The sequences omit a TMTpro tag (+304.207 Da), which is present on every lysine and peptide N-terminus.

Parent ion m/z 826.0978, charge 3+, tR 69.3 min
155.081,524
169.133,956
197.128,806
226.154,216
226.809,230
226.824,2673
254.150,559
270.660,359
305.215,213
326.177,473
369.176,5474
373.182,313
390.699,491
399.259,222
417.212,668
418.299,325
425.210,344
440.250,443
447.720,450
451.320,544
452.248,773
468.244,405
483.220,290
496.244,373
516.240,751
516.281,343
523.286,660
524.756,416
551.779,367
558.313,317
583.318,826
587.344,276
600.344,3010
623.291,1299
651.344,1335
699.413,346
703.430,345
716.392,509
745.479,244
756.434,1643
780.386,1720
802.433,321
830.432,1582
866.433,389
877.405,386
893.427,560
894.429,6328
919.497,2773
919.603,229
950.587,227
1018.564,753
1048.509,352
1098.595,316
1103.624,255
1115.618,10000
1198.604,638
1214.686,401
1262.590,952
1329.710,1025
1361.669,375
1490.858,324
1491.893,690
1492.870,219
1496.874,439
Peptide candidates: {"M(+15.99)AQENPGVDVPVYGVPINTR": "confident, 99%"}
Mods: oxidation on M1 | Molecular formula: C102[13C]7H175N27[15N]2O34S | Theoretical neutral mass: 2475.2752 Da | Precursor mass error: -1.5 ppm | Share of listed intensity explained: 77% | Bond coverage: 14 of 19 | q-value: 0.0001 | Neutral mass: 2475.272 Da | Stretches of unproven order: P6-G7, P16-R20
Fragment matches:
600.34	y_5
699.41	y_6
756.43	y_7
919.50	y_8
1018.56	y_9
1115.62	y_10
558.31	y_10^2+
1214.69	y_11
1329.71	y_12
452.25	b_1
523.29	b_2
651.34	b_3
780.39	b_4
894.43	b_5
1048.51	b_7
1262.59	b_9
1361.67	b_10
373.18	y_3-NH3
583.32	y_5-NH3
1098.60	y_10-NH3
587.34	b_3-CH4SO
716.39	b_4-CH4SO
830.43	b_5-CH4SO
877.41	b_5-NH3
1198.60	b_9-CH4SO
866.43	a_5
155.08	internal PG
169.13	internal VP-CO
197.13	internal VP
254.15	internal PGV
369.18	internal PGVD
417.21	internal PVYG
468.24	internal PGVDV
516.28	internal PVYGV
305.22	whole tag

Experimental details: Proteolytic enzyme: trypsin. Instrument for these spectra: Orbitrap Fusion Lumos.